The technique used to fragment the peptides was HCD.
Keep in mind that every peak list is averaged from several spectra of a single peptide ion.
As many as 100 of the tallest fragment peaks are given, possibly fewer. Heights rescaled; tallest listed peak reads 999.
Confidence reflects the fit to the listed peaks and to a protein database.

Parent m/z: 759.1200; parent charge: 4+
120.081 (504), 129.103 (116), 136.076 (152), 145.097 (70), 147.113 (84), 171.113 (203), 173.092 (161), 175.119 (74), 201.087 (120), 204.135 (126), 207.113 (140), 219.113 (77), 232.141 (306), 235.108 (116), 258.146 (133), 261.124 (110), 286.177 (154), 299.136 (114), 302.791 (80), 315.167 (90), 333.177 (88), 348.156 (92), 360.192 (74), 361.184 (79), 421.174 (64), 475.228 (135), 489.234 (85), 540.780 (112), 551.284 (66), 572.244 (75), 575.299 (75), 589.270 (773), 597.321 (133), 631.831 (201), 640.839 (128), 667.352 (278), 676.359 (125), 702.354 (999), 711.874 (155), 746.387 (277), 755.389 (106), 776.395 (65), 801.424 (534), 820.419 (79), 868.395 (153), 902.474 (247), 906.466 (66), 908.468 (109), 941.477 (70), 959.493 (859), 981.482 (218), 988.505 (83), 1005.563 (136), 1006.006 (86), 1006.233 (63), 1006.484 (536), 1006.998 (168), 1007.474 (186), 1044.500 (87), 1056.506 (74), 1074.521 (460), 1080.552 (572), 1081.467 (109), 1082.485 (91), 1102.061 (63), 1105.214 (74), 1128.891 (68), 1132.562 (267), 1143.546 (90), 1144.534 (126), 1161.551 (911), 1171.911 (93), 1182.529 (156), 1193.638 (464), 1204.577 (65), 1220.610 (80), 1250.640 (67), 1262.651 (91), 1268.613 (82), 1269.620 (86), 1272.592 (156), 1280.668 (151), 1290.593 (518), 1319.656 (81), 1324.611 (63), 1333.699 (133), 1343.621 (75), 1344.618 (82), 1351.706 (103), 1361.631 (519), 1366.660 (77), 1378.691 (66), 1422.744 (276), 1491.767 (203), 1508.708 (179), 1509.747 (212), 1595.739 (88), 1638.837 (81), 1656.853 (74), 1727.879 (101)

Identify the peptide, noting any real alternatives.
1) TAIM(+15.99)ENAHLVLSAASFAESDGTVINNEGR (0.95)

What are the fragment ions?
175.12  y_1
232.14  y_2
361.18  y_3
475.23  y_4
589.27  y_5
702.35  y_6
801.42  y_7
902.47  y_8
959.49  y_9
1074.52  y_10
1161.55  y_11
1290.59  y_12
1361.63  y_13
1508.71  y_14
1595.74  y_15
173.09  b_2
286.18  b_3
572.24  y_5-NH3
941.48  y_9-H2O
1056.51  y_10-H2O
1143.55  y_11-H2O
1144.53  y_11-NH3
1272.59  y_12-H2O
1343.62  y_13-H2O
1344.62  y_13-NH3
145.10  a_2
201.09  internal-AE
207.11  internal-SF-CO
219.11  internal-FA
235.11  internal-SF
258.15  internal-GTV
261.12  internal-IM(+15.99)
348.16  internal-FAE
120.08  imm F

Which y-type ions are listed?
y1, y2, y3, y4, y5, y6, y7, y8, y9, y10, y11, y12, y13, y14 and y15.

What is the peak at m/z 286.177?
That peak, m/z 286.177, is b_3: the first 3 residues (TAI), charge 1+.